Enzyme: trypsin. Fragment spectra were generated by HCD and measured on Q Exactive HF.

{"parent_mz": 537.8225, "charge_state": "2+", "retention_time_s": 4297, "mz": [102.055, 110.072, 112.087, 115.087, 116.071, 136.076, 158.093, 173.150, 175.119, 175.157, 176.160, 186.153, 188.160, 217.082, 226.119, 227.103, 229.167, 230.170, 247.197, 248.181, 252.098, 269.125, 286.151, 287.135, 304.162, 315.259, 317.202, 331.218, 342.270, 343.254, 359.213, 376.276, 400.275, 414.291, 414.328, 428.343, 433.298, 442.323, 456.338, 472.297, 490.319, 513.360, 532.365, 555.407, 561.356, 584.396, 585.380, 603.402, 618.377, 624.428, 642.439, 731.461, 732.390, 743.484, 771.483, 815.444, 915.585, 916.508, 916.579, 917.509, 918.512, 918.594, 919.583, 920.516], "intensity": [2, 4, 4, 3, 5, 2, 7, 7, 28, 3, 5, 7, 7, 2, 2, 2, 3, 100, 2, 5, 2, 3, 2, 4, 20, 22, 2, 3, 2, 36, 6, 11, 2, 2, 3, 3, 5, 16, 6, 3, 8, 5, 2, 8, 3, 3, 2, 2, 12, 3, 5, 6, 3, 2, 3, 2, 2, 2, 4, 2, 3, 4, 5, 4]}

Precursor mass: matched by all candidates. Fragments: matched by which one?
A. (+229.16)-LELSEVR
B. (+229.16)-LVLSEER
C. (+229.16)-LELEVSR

It's B: (+229.16)-LVLSEER.

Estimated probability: 98%
Annotation:
Imm-E	102.06
Imm-R-NH3	112.09
y1-NH3	158.09
y1	175.12
cleaved tag	230.17
y2-H2O	286.15
y2-NH3	287.14
y2	304.16
a1	315.26
b1	343.25
a2	414.33
b2	442.32
b3	555.41
b4-H2O	624.43
b4	642.44
y6	732.39
a5	743.48
b5	771.48
Apparently also in the isolation window: (+229.16)-LIGAGGK(+229.16) (2+, m/z 537.36): y1 376.28, y2 433.30, b2 456.34, y3 490.32, b3 513.36, y4 561.36, b4 584.40, y5 618.38, y6 731.46